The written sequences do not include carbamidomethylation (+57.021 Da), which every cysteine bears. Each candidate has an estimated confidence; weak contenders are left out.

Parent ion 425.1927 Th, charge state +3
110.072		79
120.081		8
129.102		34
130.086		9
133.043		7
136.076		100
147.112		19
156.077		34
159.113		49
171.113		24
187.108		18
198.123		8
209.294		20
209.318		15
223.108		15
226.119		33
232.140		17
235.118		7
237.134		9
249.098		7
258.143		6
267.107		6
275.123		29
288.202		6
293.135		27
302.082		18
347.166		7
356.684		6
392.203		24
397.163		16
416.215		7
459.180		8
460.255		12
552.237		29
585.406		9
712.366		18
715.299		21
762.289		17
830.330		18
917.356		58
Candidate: LGSVSDYCVHH
Assignment confidence: 99%
Error: +0.4 ppm
Share of listed intensity explained: 65%
Fragment ions: 110.072 Imm-H, 133.043 Imm-C(cam), 136.076 Imm-Y, 156.077 y1, 159.113 int SV-CO, 171.113 b2, 187.108 int SV, 237.134 int VH, 258.143 b3, 275.123 y2-H2O, 293.135 y2, 392.203 y3, 397.163 int CVH, 459.180 y7++, 552.237 y4, 715.299 y5, 830.330 y6, 917.356 y7

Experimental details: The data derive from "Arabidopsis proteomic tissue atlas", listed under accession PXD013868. organism=Arabidopsis thaliana. Experimental condition: strain: Columbia-0; genotype: wild type. The protease used was trypsin. Tandem mass spectra were obtained on Q Exactive HF by means of HCD fragmentation.